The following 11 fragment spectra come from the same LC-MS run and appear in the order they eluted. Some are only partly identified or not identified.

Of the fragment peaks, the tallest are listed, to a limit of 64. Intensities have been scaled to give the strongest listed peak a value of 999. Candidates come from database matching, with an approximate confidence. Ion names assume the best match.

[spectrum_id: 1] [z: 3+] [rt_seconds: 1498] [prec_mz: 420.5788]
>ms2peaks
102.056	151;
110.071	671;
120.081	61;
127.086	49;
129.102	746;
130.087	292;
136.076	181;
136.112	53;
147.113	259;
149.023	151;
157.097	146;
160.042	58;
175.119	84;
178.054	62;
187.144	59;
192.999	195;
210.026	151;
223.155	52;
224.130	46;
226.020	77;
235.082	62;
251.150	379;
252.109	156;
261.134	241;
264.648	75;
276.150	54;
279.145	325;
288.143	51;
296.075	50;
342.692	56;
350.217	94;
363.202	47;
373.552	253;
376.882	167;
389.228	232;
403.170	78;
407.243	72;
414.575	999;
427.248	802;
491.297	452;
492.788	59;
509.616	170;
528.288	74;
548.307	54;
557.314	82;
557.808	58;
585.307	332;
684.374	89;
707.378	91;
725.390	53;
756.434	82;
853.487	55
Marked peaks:
147.113  y1 +K
276.150  y2 +E
756.434  y6
853.487  y7 +P
427.248  y7++
491.297  y8++ +K
373.552  y9+++ +H
279.145  b2 +(+27.99)-LH
407.243  b3 +K
492.788  b8++
557.314  b9++ +E
129.102  y1-H2O
130.087  y1-NH3
261.134  b2-H2O
389.228  b3-H2O
548.307  b9-H2O++
251.150  a2
414.575  p-H2O+++
707.378  internal PPRVQE
102.056  immonium E
110.071  immonium H
ID: (+27.99)-LHKPPRVQEK, likely, 65%; another sequence or form, unlikely, 35%
Precursor neutral mass: 1258.715 Da

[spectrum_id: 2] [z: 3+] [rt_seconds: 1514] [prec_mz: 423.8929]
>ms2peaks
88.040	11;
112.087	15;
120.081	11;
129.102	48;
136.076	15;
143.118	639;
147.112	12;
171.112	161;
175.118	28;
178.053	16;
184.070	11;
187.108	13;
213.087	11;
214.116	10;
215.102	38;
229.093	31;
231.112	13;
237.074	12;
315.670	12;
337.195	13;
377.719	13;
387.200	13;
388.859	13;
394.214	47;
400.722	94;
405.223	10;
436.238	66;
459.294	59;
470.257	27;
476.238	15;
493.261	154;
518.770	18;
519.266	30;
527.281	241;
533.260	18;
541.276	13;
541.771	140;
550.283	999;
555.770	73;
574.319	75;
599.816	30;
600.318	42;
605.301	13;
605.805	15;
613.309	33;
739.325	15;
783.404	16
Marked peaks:
175.118  y1 +R
387.200  y3 +PS(+27.99)
315.670  y5++ +SR
400.722  y7++ +GI
436.238  y8++ +A
493.261  y9++ +N
550.283  y10++ +N
599.816  y11++ +V
171.112  b2 +AV
613.309  y5-NH3
783.404  y7-NH3
541.276  y10-H2O++
541.771  y10-NH3++
143.118  a2
213.087  internal PS(+27.99)
214.116  internal VN
229.093  internal NN
112.087  immonium R-NH3
600.318  y11++ 13C
ID: AVNNAGISRPS(+27.99)R, likely, 80%; AVNNAGIS(+27.99)RPSR, unlikely, 5%
Precursor neutral mass: 1268.657 Da

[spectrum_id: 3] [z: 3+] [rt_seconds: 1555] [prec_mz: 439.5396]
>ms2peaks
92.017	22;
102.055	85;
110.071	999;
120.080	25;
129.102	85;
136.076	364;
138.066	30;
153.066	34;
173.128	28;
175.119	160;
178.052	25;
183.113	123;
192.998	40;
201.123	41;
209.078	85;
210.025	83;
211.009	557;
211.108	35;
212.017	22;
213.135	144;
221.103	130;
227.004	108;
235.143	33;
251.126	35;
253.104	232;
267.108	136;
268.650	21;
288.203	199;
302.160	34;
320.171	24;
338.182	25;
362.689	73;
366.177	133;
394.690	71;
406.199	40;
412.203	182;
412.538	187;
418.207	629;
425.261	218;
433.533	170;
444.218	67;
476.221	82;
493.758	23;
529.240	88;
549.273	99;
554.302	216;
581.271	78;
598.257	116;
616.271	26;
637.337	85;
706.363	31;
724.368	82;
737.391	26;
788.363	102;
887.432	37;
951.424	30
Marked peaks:
175.119  y1 +R
288.203  y2 +I
425.261  y3 +H
213.135  y3++
554.302  y4 +E
788.363  y6 +SM(+15.99)
394.690  y6++
951.424  y7 +Y
476.221  y7++
267.108  b2 +HT(+27.99)
366.177  b3 +V
529.240  b4 +Y
616.271  b5 +S
268.650  y4-H2O++
637.337  y5-CH4SO
724.368  y6-CH4SO
362.689  y6-CH4SO++
887.432  y7-CH4SO
444.218  y7-CH4SO++
581.271  y9-H2O++
598.257  b5-H2O
338.182  a3
418.207  p-CH4SO+++
433.533  p-H2O+++
102.055  immonium E
110.071  immonium H
136.076  immonium Y
ID: HT(+27.99)VYSM(+15.99)EHIR, likely, 75%; (+27.99)-HTVYSM(+15.99)EHIR, unlikely, 15%
Precursor neutral mass: 1315.597 Da

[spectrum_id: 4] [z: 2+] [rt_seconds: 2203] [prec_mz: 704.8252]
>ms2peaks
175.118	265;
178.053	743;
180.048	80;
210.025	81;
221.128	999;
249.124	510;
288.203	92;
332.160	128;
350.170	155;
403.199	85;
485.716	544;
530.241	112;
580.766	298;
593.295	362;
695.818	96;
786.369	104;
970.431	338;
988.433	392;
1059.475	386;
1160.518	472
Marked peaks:
175.118  y1 +R
288.203  y2 +L
786.369  y6
988.433  y7 +W(+15.99)
1059.475  y8 +A
530.241  y8++
1160.518  y9 +T
580.766  y9++
249.124  b2 +TF
350.170  b3 +T
970.431  y7-H2O
485.716  y7-H2O++
332.160  b3-H2O
403.199  b4-H2O
221.128  a2
695.818  p-H2O++
ID: TFTAW(+15.99)C(+57.02)NSHLR, likely, 75%; another sequence or form, unlikely, 25%
Precursor neutral mass: 1407.636 Da

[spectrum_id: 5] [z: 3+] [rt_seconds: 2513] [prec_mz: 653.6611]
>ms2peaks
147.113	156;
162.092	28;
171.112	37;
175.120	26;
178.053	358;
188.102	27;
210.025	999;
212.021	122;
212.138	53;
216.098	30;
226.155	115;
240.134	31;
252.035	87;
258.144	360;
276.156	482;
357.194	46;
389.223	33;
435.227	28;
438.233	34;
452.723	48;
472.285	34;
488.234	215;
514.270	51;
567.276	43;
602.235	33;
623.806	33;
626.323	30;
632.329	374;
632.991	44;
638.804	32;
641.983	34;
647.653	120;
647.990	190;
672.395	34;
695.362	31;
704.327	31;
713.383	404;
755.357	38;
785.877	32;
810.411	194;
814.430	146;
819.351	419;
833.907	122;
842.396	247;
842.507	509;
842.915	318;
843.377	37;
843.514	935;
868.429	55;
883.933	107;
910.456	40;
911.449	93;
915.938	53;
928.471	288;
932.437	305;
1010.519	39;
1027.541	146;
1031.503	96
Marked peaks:
147.113  y1 +K
276.156  y2 +E
488.234  y4 +PD
713.383  y6 +PK
357.194  y6++
814.430  y7 +T
928.471  y8 +N
1027.541  y9 +V
514.270  y9++
785.877  y14++
915.938  y16++ +M(+15.99)L
389.223  b3 +KM(+15.99)L
704.327  b6 +DAE
819.351  b7 +D
932.437  b8 +I
1031.503  b9 +V
623.806  b11++ +NT
258.144  y2-H2O
695.362  y6-H2O
910.456  y8-H2O
911.449  y8-NH3
1010.519  y9-NH3
212.138  b2-CH4SO
755.357  b7-CH4SO
833.907  b15-NH3++
632.329  p-CH4SO+++
647.653  p-H2O+++
647.990  p-NH3+++
188.102  internal NT-CO
216.098  internal NT
226.155  internal PK
438.233  internal PKPD
567.276  internal PKPDE
ID: KM(+15.99)LDAEDIVNTPKPDEK, confident, 99%
Molecular formula: C83H139N21O31S; Mass error: -2.6 ppm; Explained intensity: 51%; Precursor neutral mass: 1957.961 Da

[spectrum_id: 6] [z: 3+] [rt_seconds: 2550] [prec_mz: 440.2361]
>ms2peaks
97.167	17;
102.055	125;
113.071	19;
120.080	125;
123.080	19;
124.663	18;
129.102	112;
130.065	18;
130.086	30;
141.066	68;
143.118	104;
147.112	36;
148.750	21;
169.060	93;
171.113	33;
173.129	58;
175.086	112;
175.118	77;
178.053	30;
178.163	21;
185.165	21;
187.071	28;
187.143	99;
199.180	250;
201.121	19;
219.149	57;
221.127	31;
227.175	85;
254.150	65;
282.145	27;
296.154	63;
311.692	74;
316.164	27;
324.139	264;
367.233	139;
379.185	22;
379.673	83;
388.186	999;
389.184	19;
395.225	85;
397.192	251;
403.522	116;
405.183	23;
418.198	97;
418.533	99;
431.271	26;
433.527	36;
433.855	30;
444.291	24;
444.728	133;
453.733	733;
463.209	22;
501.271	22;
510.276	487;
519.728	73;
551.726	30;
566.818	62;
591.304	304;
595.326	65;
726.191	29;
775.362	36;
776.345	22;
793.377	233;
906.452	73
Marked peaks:
147.112  y1 +K
431.271  y3 +QR
591.304  y4 +C(+57.02)
296.154  y4++
793.377  y5 +W(+15.99)
397.192  y5++
906.452  y6 +L
453.733  y6++
510.276  y7++ +L
566.818  y8++ +L
595.326  y9++ +G
187.071  b2 +EG
129.102  y1-H2O
130.086  y1-NH3
776.345  y5-NH3
169.060  b2-H2O
282.145  b3-H2O
395.225  b4-H2O
102.055  a1
143.118  internal GL-CO
171.113  internal GL
199.180  internal LL-CO
227.175  internal LL
316.164  internal LW(+15.99)
ID: EGLLLW(+15.99)C(+57.02)QRK, probable, 90%
Molecular formula: C58H95N17O16S; Mass error: +0.1 ppm; Explained intensity: 51%; Precursor neutral mass: 1317.686 Da

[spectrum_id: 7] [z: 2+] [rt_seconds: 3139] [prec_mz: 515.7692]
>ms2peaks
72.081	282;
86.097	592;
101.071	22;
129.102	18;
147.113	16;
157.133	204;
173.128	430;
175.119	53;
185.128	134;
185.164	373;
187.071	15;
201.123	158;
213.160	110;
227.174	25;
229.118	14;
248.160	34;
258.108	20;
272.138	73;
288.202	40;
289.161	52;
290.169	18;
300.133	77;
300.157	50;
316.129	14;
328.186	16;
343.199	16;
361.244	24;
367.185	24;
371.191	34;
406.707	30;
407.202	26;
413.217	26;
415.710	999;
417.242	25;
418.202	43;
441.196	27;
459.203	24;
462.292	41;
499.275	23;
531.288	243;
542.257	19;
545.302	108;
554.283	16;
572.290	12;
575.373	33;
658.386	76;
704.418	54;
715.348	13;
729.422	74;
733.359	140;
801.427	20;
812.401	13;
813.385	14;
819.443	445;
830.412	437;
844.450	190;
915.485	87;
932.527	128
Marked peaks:
175.119  y1 +R
289.161  y2 +N
418.202  y3 +E
531.288  y4 +L
733.359  y5 +W(+15.99)
367.185  y5++
830.412  y6 +P
415.710  y6++
201.123  b2 +TV
272.138  y2-NH3
715.348  y5-H2O
812.401  y6-H2O
813.385  y6-NH3
406.707  y6-H2O++
407.202  y6-NH3++
173.128  a2
300.133  internal PW(+15.99)
413.217  internal PW(+15.99)L
542.257  internal PW(+15.99)LE
72.081  immonium V
86.097  immonium L/I
ID: TVPW(+15.99)LENR, likely, 75%; another sequence or form, unlikely, 25%
Precursor neutral mass: 1029.524 Da

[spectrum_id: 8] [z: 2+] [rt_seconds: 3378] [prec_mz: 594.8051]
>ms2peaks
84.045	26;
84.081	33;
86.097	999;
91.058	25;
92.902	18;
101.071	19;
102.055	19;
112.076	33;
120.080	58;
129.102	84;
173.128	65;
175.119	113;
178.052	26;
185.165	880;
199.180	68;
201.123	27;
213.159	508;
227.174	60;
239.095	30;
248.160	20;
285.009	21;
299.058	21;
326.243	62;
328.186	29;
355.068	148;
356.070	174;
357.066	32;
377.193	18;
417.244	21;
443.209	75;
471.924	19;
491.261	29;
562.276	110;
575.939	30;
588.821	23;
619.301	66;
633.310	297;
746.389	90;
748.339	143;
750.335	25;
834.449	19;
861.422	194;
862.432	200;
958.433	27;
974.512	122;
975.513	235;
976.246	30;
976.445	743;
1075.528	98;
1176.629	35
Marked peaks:
175.119  y1 +R
746.389  y6
861.422  y7 +D
976.445  y8 +D
1075.528  y9 +V
213.159  b2 +IV
328.186  b3 +D
443.209  b4 +D
748.339  b7 +FGT
958.433  y8-H2O
185.165  a2
86.097  immonium L/I
120.080  immonium F
862.432  y7 13C
ID: IVDDFGTH(+15.99)LR, likely, 65%; another sequence or form, unlikely, 35%
Precursor neutral mass: 1187.596 Da

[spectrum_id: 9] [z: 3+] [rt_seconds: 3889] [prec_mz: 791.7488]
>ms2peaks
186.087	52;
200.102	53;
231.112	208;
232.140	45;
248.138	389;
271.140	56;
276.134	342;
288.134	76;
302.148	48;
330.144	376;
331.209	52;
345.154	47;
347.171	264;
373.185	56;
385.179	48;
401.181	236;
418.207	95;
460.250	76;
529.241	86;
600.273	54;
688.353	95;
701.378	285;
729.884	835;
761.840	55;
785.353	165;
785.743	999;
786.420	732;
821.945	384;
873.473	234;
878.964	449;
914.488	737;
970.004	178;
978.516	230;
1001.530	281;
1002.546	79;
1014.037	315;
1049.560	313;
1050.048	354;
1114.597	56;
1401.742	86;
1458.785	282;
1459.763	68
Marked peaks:
232.140  y2 +GR
331.209  y3 +V
460.250  y4 +E
688.353  y6 +VE
873.473  y8 +GK
1001.530  y9 +Q
1401.742  y12 +PW(+3.99)I
701.378  y12++
1458.785  y13 +G
729.884  y13++
786.420  y14++ +I
821.945  y15++ +A
878.964  y16++ +N
914.488  y17++ +A
978.516  y18++ +Q
1014.037  y19++ +A
1049.560  y20++ +A
276.134  b2 +QF
347.171  b3 +A
418.207  b4 +A
970.004  y18-NH3++
330.144  b3-NH3
401.181  b4-NH3
529.241  b5-NH3
600.273  b6-NH3
785.353  b8-NH3
248.138  a2
785.743  p-H2O+++
186.087  internal AN
200.102  internal AQ
271.140  internal AAQ
288.134  internal PW(+3.99)
345.154  internal GPW(+3.99)
385.179  internal AQAN
ID: QFAAQANAIGPW(+3.99)IQGKVEEVGR, probable, 85%; another sequence or form, unlikely, 15%
Molecular formula: C105H165N31O32; Mass error: +0.4 ppm; Explained intensity: 91%; Precursor neutral mass: 2372.225 Da

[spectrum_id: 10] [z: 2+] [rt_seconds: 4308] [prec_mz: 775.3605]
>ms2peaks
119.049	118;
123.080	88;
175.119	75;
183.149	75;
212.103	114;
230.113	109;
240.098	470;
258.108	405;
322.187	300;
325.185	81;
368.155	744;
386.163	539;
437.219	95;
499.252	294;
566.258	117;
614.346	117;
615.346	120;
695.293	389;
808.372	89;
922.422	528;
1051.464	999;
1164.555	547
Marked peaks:
175.119  y1 +R
322.187  y2 +F
437.219  y3 +D
566.258  y4 +E
695.293  y5 +E
808.372  y6 +I
922.422  y7 +N
1051.464  y8 +E
1164.555  y9 +I
258.108  b3 +(+27.99)-AGT
386.163  b4 +Q
499.252  b5 +I
240.098  b3-H2O
368.155  b4-H2O
230.113  a3
ID: (+27.99)-AGTQIENIEEDFR, probable, 85%; another sequence or form, unlikely, 15%
Molecular formula: C65H100N18O26; Mass error: +0.5 ppm; Explained intensity: 89%; Precursor neutral mass: 1548.706 Da

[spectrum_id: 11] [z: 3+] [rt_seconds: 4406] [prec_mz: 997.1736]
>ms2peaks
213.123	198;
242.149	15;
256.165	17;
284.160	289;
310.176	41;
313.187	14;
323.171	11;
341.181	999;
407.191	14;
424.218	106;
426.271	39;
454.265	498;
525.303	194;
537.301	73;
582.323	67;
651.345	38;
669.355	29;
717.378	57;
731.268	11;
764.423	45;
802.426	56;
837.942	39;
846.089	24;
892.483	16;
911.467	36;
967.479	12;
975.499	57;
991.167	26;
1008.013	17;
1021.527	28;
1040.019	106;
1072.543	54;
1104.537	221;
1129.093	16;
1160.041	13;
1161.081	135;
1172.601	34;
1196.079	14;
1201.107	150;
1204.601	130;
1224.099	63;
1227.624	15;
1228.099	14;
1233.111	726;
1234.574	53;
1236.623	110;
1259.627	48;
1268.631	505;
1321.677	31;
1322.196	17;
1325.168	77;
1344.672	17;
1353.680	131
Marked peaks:
310.176  y2 +YK
424.218  y3 +N
537.301  y4 +I
764.423  y6 +NI
892.483  y7 +Q
1021.527  y8 +E
717.378  y11++ +RQQ
802.426  y13++ +GL
837.942  y14++ +A
975.499  y16++ +QM(+15.99)
1040.019  y17++ +E
1104.537  y18++ +E
1161.081  y19++ +L
1204.601  y20++ +S
1233.111  y21++ +G
1268.631  y22++ +A
1325.168  y23++ +L
1353.680  y24++ +G
213.123  b2 +(+27.99)-LA
284.160  b3 +A
341.181  b4 +G
454.265  b5 +L
525.303  b6 +A
582.323  b7 +G
669.355  b8 +S
407.191  y3-NH3
1259.627  y10-H2O
1008.013  y17-CH4SO++
1072.543  y18-CH4SO++
1172.601  y20-CH4SO++
1196.079  y20-NH3++
1201.107  y21-CH4SO++
1224.099  y21-H2O++
1236.623  y22-CH4SO++
1321.677  y24-CH4SO++
1344.672  y24-H2O++
323.171  b4-H2O
651.345  b8-H2O
256.165  a3
313.187  a4
426.271  a5
991.167  p-H2O+++
242.149  internal AGL
ID: (+27.99)-LAAGLAGSLEEQM(+15.99)AGLRQQEQNIINYK, probable, 90%
Molecular formula: C127H209N37O44S; Mass error: +0.5 ppm; Explained intensity: 96%; Precursor neutral mass: 2988.499 Da

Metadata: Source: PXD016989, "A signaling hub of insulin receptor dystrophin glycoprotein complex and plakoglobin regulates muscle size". The sample derives from Mus musculus. Anion exchange (Resource Q) peak fraction of mouse muscle plakoglobin complexes; SDS-PAGE, in-gel reduction, carbamidomethylation, trypsin digestion; C18 reverse-phase nanoLC, Q Exactive Plus, positive mode, top-10 HCD. Recorded for this sample: extract: anion exchange (Resource Q) protein complex fraction, SDS-PAGE lane in-gel digest. The digesting enzyme was trypsin. Fragmentation type: HCD.